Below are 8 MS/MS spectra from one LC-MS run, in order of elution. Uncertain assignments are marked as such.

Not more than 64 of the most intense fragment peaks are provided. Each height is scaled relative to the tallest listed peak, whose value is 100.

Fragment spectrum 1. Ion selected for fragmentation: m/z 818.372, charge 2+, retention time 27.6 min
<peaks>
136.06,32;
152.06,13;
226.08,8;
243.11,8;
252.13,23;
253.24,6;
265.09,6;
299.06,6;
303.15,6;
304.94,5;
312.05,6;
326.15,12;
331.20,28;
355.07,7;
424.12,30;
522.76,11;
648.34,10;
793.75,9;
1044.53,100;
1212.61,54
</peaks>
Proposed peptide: NQT[Phospho]PAPSAAQTSAPSK, 0.90
Peak assignments: 226.08 -> b2-NH3 | 243.11 -> b2 | 326.15 -> b3-H3PO4 | 331.20 -> y3 | 424.12 -> b3 | 522.76 -> y11++ | 648.34 -> y14-H3PO4++ | 1044.53 -> y11 | 1212.61 -> y13

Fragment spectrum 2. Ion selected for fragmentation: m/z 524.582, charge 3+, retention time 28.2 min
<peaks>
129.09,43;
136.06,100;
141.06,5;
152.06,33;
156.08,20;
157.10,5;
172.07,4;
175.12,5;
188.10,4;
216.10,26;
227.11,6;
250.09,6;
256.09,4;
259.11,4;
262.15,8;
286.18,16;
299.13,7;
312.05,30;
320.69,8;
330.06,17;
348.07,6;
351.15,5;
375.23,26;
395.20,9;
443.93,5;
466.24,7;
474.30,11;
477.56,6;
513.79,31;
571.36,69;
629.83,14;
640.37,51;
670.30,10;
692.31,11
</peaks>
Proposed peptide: TNTMNGSKS[Phospho]PVISR, 0.98
Peak assignments: 172.07 -> int. NG | 175.12 -> y1 | 188.10 -> a2 | 216.10 -> b2 | 262.15 -> y2 | 286.18 -> y5++ | 299.13 -> b3-H2O | 320.69 -> y6-H3PO4++ | 375.23 -> y3 | 474.30 -> y4 | 513.79 -> y10-H3PO4++ | 571.36 -> y5 | 629.83 -> y12-H3PO4++ | 640.37 -> y6-H3PO4 | 670.30 -> y12-NH3++

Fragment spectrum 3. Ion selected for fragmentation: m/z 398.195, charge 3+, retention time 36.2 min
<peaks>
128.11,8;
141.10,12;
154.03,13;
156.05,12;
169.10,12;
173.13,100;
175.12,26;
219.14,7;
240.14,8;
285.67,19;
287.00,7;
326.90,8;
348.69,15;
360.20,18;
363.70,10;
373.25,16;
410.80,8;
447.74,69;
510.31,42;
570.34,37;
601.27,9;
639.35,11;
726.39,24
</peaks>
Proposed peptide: SIS[Phospho]VSEHVVR, 0.95
Peak assignments: 173.13 -> a2 | 175.12 -> y1 | 363.70 -> y6++ | 373.25 -> y3 | 447.74 -> y8-H3PO4++ | 510.31 -> y4 | 639.35 -> y5 | 726.39 -> y6

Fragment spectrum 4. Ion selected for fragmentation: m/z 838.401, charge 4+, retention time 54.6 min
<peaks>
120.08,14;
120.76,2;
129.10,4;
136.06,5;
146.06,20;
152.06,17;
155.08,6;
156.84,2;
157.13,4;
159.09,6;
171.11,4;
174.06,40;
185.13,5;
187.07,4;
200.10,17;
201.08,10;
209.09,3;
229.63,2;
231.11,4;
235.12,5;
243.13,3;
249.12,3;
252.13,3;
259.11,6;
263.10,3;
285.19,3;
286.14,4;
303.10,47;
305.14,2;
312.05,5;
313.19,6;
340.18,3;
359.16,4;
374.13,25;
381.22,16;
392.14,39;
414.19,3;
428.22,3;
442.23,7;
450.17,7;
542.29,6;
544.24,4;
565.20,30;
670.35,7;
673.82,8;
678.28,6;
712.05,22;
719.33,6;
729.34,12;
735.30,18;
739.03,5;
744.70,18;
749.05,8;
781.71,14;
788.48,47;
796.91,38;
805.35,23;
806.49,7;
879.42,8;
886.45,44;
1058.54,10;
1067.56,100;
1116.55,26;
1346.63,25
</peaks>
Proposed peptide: [Acetyl]-MEFDLGAALEPTSQKPGVGAGHGGDPKLS[Phospho]PHK, 0.90
Peak assignments: 120.08 -> immonium F | 129.10 -> y1-H2O | 146.06 -> a1 | 155.08 -> int. PG | 157.13 -> int. AL-CO | 171.11 -> int. LG | 174.06 -> b1 | 185.13 -> int. AL | 200.10 -> int. GAA | 235.12 -> int. PH | 243.13 -> int. LE | 263.10 -> int. FD | 286.14 -> int. DLG | 303.10 -> b2 | 313.19 -> int. LGAA | 374.13 -> int. EFD-H2O | 381.22 -> y3 | 392.14 -> int. EFD | 450.17 -> b3 | 542.29 -> int. PTSQK | 565.20 -> b4 | 670.35 -> y14-H3PO4++ | 678.28 -> b5 | 719.33 -> y14++ | 735.30 -> b6 | 744.70 -> y22+++ | 788.48 -> y7-H3PO4 | 796.91 -> y17-H3PO4++ | 879.42 -> b16++ | 886.45 -> y7 | 1067.56 -> y22-H3PO4++ | 1116.55 -> y22++

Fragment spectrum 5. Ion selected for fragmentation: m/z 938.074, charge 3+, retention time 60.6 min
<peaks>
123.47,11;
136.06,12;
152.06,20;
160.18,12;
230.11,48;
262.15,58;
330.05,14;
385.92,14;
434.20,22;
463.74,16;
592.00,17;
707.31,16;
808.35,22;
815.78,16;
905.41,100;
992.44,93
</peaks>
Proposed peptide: TQT[Phospho]PQLHFLDTDDEVSPTSWGDSR, 0.75; else TQTPQLHFLDT[Phospho]DDEVSPTSWGDSR, 0.10
Positional isomers that this scan does not fully resolve.
Peak assignments (first sequence): 230.11 -> b2 | 262.15 -> y2 | 434.20 -> y4 | 707.31 -> y6 | 808.35 -> y7 | 905.41 -> y8 | 992.44 -> y9

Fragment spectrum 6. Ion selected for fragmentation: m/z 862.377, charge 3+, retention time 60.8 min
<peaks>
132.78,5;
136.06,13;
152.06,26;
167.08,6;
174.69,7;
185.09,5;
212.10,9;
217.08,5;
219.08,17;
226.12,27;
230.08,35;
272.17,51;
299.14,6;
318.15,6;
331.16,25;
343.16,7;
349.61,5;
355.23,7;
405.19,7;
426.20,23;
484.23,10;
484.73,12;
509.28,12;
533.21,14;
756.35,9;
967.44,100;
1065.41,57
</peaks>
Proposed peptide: SMVSPVPS[Phospho]PTGTISVPNSC[Carbamidomethyl]PAS[Phospho]PR, 0.45; else SMVSPVPSPTGTIS[Phospho]VPNSC[Carbamidomethyl]PAS[Phospho]PR, 0.10; else SMVS[Phospho]PVPSPTGTISVPNSC[Carbamidomethyl]PAS[Phospho]PR, 0.10; else SMVSPVPSPTGT[Phospho]ISVPNSC[Carbamidomethyl]PAS[Phospho]PR, 0.10
Positional isomers that this scan does not fully resolve.
Peak assignments (first sequence): 167.08 -> int. SP-H2O | 185.09 -> int. SP | 212.10 -> int. PN | 219.08 -> b2 | 272.17 -> y2 | 299.14 -> int. PNS | 318.15 -> b3 | 405.19 -> b4 | 484.23 -> b5-H2O | 509.28 -> y5-H3PO4 | 533.21 -> y9++ | 756.35 -> y7-H3PO4 | 967.44 -> y9-H3PO4 | 1065.41 -> y9

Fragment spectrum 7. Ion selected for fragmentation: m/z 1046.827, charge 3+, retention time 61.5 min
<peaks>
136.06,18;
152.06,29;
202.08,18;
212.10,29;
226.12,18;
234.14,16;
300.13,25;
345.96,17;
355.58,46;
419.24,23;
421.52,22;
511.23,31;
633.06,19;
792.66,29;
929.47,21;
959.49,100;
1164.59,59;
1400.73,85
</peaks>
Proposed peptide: NSPMAQT[Phospho]PPC[Carbamidomethyl]HLPNIPGVTSPGTLIEDSK, 0.55; else NS[Phospho]PMAQTPPC[Carbamidomethyl]HLPNIPGVTSPGTLIEDSK, 0.05
Positional isomers that this scan does not fully resolve.
Peak assignments (first sequence): 202.08 -> b2 | 234.14 -> y2 | 959.49 -> y9 | 1400.73 -> y14

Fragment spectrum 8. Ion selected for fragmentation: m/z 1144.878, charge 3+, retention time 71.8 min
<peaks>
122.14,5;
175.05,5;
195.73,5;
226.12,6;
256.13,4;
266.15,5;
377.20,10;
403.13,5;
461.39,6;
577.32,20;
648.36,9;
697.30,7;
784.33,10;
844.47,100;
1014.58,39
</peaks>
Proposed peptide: NYGSSSSEVSADSVFPLQS[Phospho]VVDRPPVAVTETK, 0.10; else NYGSSSSEVS[Phospho]ADSVFPLQSVVDRPPVAVTETK, 0.05; else NYGSSSSEVSADS[Phospho]VFPLQSVVDRPPVAVTETK, 0.05; else NYGS[Phospho]SSSEVSADSVFPLQSVVDRPPVAVTETK, 0.05
Positional isomers that this scan does not fully resolve.
Peak assignments (first sequence): 377.20 -> y3 | 577.32 -> y5 | 648.36 -> y6 | 844.47 -> y8

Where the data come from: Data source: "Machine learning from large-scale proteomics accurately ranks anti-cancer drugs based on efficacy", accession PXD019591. Sampled organism(s): Homo sapiens. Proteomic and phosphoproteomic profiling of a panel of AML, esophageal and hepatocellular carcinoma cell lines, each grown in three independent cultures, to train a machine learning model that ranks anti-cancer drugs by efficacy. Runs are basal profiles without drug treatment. Experimental condition: material: cancer cell line. The proteins were cleaved with trypsin. The measurements were made on Q Exactive Plus.